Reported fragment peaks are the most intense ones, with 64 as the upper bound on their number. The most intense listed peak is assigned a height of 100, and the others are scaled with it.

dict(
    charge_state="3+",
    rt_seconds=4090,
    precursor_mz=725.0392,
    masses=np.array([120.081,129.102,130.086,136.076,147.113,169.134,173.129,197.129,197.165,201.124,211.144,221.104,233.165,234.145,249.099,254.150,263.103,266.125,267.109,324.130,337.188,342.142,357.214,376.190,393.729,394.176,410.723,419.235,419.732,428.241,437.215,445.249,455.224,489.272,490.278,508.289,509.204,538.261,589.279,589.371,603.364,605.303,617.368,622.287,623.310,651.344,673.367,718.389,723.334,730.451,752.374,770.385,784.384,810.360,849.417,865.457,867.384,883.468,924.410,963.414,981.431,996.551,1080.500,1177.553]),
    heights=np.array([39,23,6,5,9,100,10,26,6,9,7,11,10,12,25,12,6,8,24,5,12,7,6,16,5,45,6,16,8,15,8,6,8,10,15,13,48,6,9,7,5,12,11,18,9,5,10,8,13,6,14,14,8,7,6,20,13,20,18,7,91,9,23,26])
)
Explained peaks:
* 147.113 = y1 +K
* 234.145 = y2 +S
* 394.176 = y3 +C(cam)
* 509.204 = y4 +D
* 622.287 = y5 +I
* 723.334 = y6 +T
* 810.360 = y7 +S
* 867.384 = y8 +G
* 924.410 = y9 +G
* 981.431 = y10 +G
* 1080.500 = y11 +V
* 1177.553 = y12 +P
* 589.279 = y12++
* 267.109 = b2 +EH
* 508.289 = b4 +KL
* 623.310 = b5 +D
* 770.385 = b6 +F
* 883.468 = b7 +I
* 996.551 = b8 +L
* 129.102 = y1-H2O
* 130.086 = y1-NH3
* 963.414 = y10-H2O
* 249.099 = b2-H2O
* 490.278 = b4-H2O
* 605.303 = b5-H2O
* 752.374 = b6-H2O
* 865.457 = b7-H2O
* 673.367 = b13-H2O++
* 169.134 = internal PV-CO
* 197.129 = internal PV
* 211.144 = internal LP
* 254.150 = internal PVG
* 263.103 = internal DF
* 357.214 = internal KLD
* 376.190 = internal LDF
* 455.224 = internal PVGGGS
* 489.272 = internal LDFI
* 120.081 = immonium F
Candidate: EHKLDFILPVGGGSTIDC(cam)SK
Match probability: 99%
Elemental formula: C95H153N25O31S
Monoisotopic mass: 2172.0885 Da
Cleavages seen: 17 of 19
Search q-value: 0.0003
Organism: Treponema denticola
Measured neutral mass: 2172.096 Da

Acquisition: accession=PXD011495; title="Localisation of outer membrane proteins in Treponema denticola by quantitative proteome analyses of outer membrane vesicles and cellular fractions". Sampled organism(s): Treponema denticola ATCC 35405. Recorded for this sample: strain: ATCC 35405. Digest: trypsin. How were the spectra acquired? On Q Exactive, using HCD.